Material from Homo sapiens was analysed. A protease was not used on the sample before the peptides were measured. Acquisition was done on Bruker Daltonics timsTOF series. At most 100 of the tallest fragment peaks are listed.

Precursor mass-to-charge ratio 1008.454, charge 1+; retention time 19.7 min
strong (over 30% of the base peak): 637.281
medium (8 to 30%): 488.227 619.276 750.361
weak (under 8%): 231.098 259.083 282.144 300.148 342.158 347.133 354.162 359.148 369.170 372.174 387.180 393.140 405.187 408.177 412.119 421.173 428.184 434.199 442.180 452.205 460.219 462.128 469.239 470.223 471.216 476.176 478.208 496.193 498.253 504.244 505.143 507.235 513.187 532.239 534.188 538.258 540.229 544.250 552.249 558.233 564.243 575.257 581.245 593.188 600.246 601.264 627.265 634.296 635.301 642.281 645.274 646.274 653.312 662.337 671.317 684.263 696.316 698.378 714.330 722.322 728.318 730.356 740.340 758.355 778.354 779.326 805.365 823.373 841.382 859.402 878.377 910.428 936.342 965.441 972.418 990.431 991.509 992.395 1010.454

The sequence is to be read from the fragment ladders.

A precursor at m/z 1008.454 with charge 1+ means a neutral mass of 1007.447 Da.

y ions in order from the C-terminus, measured from water plus a proton (19.018):
y 540.229: +521.211 = unidentified residues
y 637.281: +97.052 = P
y 750.361: +113.080 = L/I
From: last y ion; to: whole peptide (MH+); difference: 258.09 = a mass that would fit E + E

b series (read from the N-terminus; start 1.007, a proton):
b2 259.083: +258.076 = a mass that would fit E + E
b3 372.174: +113.091 = L/I
b 671.317: +299.143 = unidentified residues
b 758.355: +87.038 = S
b 859.402: +101.047 = T
Taking water and the last b ion from MH+ leaves 131.04 = M

b 671.317 plus y 540.229 differs from the neutral mass plus two protons by 202.08 = a gap, perhaps A + M, or C + V, or T + T

Result: [gap 258.076]LP[gap 202.08]STM, incomplete where a mass is shown. L = Leu or Ile.

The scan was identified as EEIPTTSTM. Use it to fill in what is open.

258.076: EE, 258.085 by calculation
202.08: TT, 202.095 by calculation
Calculated mass 1007.448 Da; observed 1007.447 Da.

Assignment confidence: secure, 99%
Fragment annotation: 637.281 (y6), 619.276 (y6-H2O), 488.227 (internal-PTTST), 750.361 (y7), 653.312 (b6-H2O), 282.144 (internal-PTT-H2O), 552.249 (b5-H2O), 990.431 (precursor-H2O), 740.340 (b7-H2O), 300.148 (internal-PTT), 841.382 (b8-H2O), 671.317 (b6), 540.229 (y5), 758.355 (b7), 421.173 (y4-H2O), 387.180 (internal-PTTS), 259.083 (b2), 859.402 (b8), 231.098 (a2), 372.174 (b3), 730.356 (a7)